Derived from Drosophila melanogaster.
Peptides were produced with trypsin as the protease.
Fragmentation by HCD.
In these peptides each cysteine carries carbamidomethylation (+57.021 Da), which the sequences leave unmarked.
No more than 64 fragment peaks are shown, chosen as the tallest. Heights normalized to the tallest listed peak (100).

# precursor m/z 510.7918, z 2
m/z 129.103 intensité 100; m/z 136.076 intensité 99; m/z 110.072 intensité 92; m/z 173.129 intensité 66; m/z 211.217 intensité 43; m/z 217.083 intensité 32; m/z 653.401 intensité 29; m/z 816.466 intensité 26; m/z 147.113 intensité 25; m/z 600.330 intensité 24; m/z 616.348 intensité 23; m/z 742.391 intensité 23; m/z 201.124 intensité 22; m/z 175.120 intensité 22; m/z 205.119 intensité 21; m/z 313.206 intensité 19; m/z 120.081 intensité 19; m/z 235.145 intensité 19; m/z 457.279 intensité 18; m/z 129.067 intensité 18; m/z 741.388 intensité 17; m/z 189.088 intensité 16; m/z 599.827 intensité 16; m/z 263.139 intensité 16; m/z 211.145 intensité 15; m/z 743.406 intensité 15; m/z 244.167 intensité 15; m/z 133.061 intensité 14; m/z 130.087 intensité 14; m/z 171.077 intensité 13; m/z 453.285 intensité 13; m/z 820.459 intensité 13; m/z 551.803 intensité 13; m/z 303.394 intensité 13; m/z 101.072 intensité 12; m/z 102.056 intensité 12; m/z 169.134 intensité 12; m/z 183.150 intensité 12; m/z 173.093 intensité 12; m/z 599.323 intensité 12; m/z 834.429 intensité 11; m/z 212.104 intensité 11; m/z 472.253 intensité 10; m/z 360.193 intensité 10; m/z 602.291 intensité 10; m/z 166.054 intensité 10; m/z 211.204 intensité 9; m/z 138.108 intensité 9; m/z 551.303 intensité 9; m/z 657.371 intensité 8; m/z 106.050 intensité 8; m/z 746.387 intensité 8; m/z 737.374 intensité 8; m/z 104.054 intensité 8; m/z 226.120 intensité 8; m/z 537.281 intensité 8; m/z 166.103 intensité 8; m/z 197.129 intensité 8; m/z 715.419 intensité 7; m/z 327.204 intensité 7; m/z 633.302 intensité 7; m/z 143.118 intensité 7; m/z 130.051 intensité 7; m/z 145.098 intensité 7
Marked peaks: {"136.08": "Imm-Y", "173.13": "a2", "653.40": "b6", "816.47": "b7", "201.12": "b2", "205.12": "y2", "457.28": "b4", "453.29": "VKQP internal", "820.46": "y7", "101.07": "Imm-Q", "360.19": "PVY internal", "106.05": "y1", "327.20": "b6(2+)"}
Peptide call: TVKQPVYVS
Confidence: 65%
Other possibilities: nothing close